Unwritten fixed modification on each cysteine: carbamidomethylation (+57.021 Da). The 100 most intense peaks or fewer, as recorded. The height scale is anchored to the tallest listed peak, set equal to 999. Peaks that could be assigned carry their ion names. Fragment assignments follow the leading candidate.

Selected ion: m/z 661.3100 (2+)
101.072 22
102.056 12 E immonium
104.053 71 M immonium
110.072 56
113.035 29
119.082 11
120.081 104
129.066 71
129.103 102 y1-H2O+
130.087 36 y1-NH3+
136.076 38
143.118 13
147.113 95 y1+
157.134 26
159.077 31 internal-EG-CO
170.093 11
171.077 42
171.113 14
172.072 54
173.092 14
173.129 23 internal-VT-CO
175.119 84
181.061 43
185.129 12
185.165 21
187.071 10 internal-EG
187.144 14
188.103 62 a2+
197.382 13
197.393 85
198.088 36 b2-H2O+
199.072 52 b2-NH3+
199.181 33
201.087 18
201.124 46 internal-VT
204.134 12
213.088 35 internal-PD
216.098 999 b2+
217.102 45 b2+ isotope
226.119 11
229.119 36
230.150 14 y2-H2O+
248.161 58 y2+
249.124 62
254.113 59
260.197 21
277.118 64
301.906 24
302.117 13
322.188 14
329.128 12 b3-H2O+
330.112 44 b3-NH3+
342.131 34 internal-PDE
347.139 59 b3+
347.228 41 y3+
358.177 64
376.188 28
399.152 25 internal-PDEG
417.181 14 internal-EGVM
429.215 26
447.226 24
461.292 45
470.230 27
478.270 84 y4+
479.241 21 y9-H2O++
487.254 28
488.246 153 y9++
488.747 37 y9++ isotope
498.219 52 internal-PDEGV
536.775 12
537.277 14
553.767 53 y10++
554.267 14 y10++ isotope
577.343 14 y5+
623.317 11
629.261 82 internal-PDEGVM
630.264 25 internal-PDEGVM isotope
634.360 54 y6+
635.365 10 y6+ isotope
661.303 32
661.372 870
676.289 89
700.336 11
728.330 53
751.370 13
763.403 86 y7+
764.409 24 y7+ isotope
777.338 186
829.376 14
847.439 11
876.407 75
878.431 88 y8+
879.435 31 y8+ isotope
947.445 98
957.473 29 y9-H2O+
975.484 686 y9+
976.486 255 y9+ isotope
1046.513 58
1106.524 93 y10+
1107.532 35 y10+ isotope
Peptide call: TNMPDEGVMVTK
Estimated probability: 0.99
Mods: none; Molecular formula: C54H92N14O20S2; Calculated monoisotopic mass: 1320.6054 Da; Precursor mass error: +0.1 ppm; Protein match: Interleukin-1 receptor antagonist protein (IL1RN, P18510); Location: 159-170; Organism: Homo sapiens

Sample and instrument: The sample derives from Homo sapiens. Recorded for this sample: material: saliva; clinical group: healthy; fraction: 3. Ion dissociation was performed by HCD.